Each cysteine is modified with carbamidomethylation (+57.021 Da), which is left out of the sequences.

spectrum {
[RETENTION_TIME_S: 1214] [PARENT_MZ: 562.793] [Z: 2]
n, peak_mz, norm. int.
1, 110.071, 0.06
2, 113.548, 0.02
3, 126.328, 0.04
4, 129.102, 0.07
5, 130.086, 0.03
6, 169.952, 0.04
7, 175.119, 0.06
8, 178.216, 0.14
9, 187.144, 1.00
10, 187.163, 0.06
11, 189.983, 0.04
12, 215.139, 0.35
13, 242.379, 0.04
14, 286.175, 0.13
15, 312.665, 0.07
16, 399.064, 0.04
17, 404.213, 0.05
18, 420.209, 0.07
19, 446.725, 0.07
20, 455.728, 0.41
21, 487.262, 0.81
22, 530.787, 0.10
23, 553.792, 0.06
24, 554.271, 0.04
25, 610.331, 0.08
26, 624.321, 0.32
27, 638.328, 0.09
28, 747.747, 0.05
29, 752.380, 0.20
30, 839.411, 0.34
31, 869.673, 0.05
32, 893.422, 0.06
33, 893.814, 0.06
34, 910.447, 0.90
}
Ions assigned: y1 at 175.119; y4 at 487.262; y5 at 624.321; y5++ at 312.665; y6 at 752.380; y7 at 839.411; y7++ at 420.209; y8 at 910.447; y8++ at 455.728; b2 at 215.139; b3 at 286.175; b6 at 638.328; y8-NH3 at 893.422; y8-H2O++ at 446.725; a2 at 187.144; a6 at 610.331; parent-H2O++ at 553.792; immonium H at 110.071
Assignment: TIASQHPNTR
Confidence: secure
Other contenders: none
Modified residues: none
Elemental formula: C46H77N17O16
Theoretical neutral mass: 1123.5734 Da
Share of listed intensity explained: 85%
Bond coverage: 6 of 9
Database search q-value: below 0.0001
Source protein: NADPH oxidase 2 (CYBB, P04839)
Protein positions: 522-531
Observed mass: 1123.571 Da
Order taken from the database: T1-I2, P7-T9

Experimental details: The sample comes from Homo sapiens. Recorded for this sample: material: retinal pigment epithelium, organelle-enriched fraction; clinical group: early AMD (Minnesota Grading System stage 2). The digest was prepared with trypsin. The data come from Orbitrap Fusion Lumos.